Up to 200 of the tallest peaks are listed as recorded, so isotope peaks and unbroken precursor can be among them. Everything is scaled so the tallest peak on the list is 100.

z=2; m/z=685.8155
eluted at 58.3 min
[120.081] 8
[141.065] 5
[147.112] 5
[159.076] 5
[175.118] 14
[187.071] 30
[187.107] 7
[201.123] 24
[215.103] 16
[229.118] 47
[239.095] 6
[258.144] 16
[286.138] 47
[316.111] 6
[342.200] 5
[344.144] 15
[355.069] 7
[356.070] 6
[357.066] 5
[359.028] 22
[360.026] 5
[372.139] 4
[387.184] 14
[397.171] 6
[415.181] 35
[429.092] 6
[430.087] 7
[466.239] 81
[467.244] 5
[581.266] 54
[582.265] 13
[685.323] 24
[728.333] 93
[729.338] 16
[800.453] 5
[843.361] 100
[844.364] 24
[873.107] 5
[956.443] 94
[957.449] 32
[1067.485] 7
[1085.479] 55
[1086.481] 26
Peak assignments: y1+ +R = 175.118; y4+ +GFS = 466.239; y5+ +N[Deamidated] = 581.266; y6+ +F = 728.333; y7+ +D = 843.361; y8+ +L = 956.443; y9+ +E = 1085.479; b2+ +AD = 187.071; b3+ +V = 286.138; b4+ +E = 415.181; b4-H2O+ = 397.171; a2+ = 159.076; a3+ = 258.144; a4+ = 387.184; internal DV-CO = 187.107; internal VE-CO = 201.123; internal DV = 215.103; internal VE = 229.118; internal VEL = 342.200; internal DVE = 344.144; imm F = 120.081; y4+ isotope = 467.244; y5+ isotope = 582.265; y6+ isotope = 729.338; y7+ isotope = 844.364; y8+ isotope = 957.449; y9+ isotope = 1086.481
Putative peptide: ADVELDFN[Deamidated]GFSR 0.99
Modified residues: deamidation on N8
Mass error: +1.0 ppm
Intensity explained: 88%
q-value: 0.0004
Protein's organism: Saccharomyces cerevisiae
Precursor neutral mass: 1369.616 Da
Order taken from the database: A1-D2, G9-S11

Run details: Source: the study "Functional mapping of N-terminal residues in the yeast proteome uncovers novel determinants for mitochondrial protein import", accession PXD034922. Biological source: Saccharomyces cerevisiae. The study tests whether N-terminal acetyltransferases NatA, NatB and NatC bind translating ribosomes that make specific sets of proteins, especially mitochondrial precursors for NatC. Protein A-tagged catalytic subunits (Ard1p, Nat3p, Mak3p) were immunoprecipitated by selective translating ribosome affinity purification, with an untagged strain as control. Co-purified proteins were identified by label-free LC-MS/MS in two independent experiments. IgG affinity purification of protein A-tagged NAT subunits with ribosomes; overnight trypsin digestion; nanoLC C18 50 cm column, 98 min gradient; Q Exactive Plus, positive mode, Top20 data-dependent HCD. Experimental condition: strain: BY4741; material: cells; genotype: MAK3-protein A tagged; treatment: bait Mak3p (NatC); extract: IgG affinity purification of translating ribosomes (sel-TRAP). Peptides were produced with trypsin as the protease. MS2 fragmentation method: HCD.